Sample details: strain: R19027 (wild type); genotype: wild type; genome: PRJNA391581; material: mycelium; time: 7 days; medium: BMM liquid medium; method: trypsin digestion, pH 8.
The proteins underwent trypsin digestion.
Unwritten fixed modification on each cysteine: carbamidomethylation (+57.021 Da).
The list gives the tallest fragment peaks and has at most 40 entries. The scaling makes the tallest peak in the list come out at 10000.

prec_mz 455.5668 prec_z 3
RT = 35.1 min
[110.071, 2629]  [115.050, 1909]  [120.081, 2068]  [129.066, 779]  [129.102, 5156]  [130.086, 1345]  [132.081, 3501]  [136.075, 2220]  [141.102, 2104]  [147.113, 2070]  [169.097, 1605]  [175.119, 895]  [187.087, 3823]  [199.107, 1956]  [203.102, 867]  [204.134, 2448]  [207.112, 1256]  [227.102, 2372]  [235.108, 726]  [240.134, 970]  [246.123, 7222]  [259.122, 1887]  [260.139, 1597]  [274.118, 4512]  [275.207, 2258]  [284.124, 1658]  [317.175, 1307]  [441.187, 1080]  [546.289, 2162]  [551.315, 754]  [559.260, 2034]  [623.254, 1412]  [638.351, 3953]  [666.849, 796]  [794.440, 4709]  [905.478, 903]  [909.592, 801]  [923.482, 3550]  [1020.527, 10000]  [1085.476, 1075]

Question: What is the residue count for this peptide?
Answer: 12 residues.

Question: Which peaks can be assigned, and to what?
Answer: y9 = 1020.527, a2 = 246.123, y1-18 = 129.102, y7 = 794.440, b2 = 274.118, y5 = 638.351, y8 = 923.482, internal PE = 227.102, y2 = 275.207, y10^2+ = 546.289, internal AP-28 = 141.102, y1 = 147.113, immonium F = 120.081, internal PE-28 = 199.107, internal PEG = 284.124, internal AP = 169.097, y1-17 = 130.086, internal SF-28 = 207.112, y8-18 = 905.478, y4 = 551.315, internal SF = 235.108

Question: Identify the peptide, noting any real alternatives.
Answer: SWAPEGVSFEKK
ID confidence: secure, 99%
Next best: nothing close

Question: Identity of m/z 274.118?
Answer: m/z 274.118 is assigned as b2, that is, the first 2 residues (SW), charge 1+.

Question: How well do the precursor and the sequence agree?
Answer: The error is +1.0 ppm relative to the theoretical m/z of 455.5663.

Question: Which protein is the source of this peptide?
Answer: serine--tRNA ligase (SMACR_07013, A0A8S8ZA81), residues 142 to 153.

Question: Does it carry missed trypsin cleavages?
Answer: Yes, 1: after K11.